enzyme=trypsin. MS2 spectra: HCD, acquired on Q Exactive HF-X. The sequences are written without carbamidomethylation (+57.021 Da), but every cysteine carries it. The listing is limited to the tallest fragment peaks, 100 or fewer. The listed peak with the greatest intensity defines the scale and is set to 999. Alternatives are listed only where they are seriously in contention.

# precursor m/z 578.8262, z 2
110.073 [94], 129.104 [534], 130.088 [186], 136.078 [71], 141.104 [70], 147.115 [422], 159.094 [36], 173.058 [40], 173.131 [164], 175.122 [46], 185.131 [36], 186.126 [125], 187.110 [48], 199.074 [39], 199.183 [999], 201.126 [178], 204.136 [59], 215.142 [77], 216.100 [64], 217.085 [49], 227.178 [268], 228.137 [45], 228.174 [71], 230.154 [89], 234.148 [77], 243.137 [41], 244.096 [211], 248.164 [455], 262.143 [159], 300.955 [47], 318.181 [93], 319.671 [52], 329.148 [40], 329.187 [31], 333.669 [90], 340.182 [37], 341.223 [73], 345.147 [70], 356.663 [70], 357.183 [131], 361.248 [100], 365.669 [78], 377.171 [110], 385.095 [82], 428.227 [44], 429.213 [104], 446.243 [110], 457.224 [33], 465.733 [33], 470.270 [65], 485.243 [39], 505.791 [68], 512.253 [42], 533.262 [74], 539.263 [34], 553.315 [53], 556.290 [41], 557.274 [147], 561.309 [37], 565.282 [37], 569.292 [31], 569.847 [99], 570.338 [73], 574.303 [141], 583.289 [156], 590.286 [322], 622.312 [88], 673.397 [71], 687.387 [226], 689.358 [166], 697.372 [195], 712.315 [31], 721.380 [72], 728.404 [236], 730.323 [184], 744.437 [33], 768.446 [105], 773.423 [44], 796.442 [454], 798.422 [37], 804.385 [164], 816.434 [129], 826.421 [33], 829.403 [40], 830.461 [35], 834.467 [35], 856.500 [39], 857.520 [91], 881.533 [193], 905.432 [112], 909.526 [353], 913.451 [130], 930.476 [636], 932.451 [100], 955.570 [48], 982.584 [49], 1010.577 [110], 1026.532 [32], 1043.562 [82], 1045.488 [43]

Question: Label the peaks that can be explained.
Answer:
129.10 y1-H2O+
130.09 y1-NH3+
147.12 y1+
186.13 y2-H2O+
187.11 y2-NH3+
199.18 a2+
204.14 y2+
227.18 b2+
318.18 y3+
341.22 b3+
357.18 int INE
428.23 y4-H2O+
429.21 y4-NH3+
446.24 y4+
457.22 y8-NH3++
470.27 b4+
485.24 int NELQ
557.27 y5-NH3+
574.30 y5+
687.39 y6+
798.42 y7-H2O+
816.43 y7+
913.45 y8-NH3+
930.48 y8+
1026.53 y9-NH3+
1043.56 y9+

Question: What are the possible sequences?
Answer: IINELQQNGK, confident